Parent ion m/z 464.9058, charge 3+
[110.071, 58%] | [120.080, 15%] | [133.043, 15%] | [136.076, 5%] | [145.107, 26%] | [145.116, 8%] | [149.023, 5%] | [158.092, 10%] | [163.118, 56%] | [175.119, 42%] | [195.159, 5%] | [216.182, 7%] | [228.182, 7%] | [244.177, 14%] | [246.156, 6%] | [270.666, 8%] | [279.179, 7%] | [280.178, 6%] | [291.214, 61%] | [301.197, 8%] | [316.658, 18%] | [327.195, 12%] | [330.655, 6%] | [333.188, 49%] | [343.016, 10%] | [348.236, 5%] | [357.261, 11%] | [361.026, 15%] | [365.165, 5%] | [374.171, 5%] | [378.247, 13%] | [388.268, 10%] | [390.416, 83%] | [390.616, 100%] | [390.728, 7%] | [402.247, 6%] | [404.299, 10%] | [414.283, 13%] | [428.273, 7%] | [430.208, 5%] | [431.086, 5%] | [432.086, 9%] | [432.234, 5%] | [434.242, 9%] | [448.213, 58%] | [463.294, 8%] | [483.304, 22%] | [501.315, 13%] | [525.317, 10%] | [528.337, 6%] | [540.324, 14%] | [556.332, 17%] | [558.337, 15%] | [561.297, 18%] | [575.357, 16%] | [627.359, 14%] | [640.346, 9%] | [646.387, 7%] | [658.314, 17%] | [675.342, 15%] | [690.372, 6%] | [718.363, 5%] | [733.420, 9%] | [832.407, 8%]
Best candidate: (itraq4)-VIGSGC(cam)NLDSAR
Probability correct: 99%
Alternatives: n/a
Chemical formula: C53[13C]3H97N18[15N]O20S | Calculated mass: 1391.6949 Da | Precursor mass error: +0.5 ppm | Backbone bonds with an ion: 11 of 11 | Neutral mass: 1391.696 Da | Order not shown by the fragments: none
Ion assignments:
m/z 175.119: y1
m/z 246.156: y2
m/z 333.188: y3
m/z 448.213: y4
m/z 561.297: y5
m/z 675.342: y6
m/z 244.177: b1
m/z 357.261: b2
m/z 414.283: b3
m/z 501.315: b4
m/z 558.337: b5
m/z 718.363: b6
m/z 832.407: b7
m/z 158.092: y1-NH3
m/z 430.208: y4-H2O
m/z 658.314: y6-NH3
m/z 483.304: b4-H2O
m/z 540.324: b5-H2O
m/z 216.182: a1
m/z 690.372: a6
m/z 133.043: imm(C(cam))
m/z 145.107: tag ion

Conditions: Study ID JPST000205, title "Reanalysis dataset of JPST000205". Source organism: Homo sapiens. Peptides were produced with trypsin as the protease. Spectrometer: LTQ Orbitrap Velos.